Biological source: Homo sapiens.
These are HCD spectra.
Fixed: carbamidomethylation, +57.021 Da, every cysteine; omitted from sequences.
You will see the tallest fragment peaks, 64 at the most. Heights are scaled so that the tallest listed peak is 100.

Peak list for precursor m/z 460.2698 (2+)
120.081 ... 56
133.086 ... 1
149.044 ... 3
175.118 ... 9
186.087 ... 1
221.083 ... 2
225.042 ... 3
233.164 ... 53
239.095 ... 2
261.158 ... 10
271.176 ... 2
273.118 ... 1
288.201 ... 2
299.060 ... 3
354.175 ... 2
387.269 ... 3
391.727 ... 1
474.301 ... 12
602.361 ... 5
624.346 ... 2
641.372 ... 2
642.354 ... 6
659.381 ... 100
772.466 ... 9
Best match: FLGQSVLR (99%)
Chemical formula: C42H70N12O11 | Monoisotopic mass: 918.5287 Da | Mass error: -4.0 ppm | Bond coverage: 7 of 7 | Protein match: PRELI domain-containing protein 1, mitochondrial (PRELID1, Q9Y255) | Organism: Homo sapiens | Observed mass: 918.525 Da | Residues whose order the peaks leave open: none
Annotated peaks: 175.118: y1+, 288.201: y2+, 387.269: y3+, 474.301: y4+, 602.361: y5+, 659.381: y6+, 772.466: y7+, 261.158: b2+, 271.176: y2-NH3+, 641.372: y6-H2O+, 642.354: y6-NH3+, 233.164: a2+, 186.087: internal-GQ, 273.118: internal-GQS, 120.081: imm(F)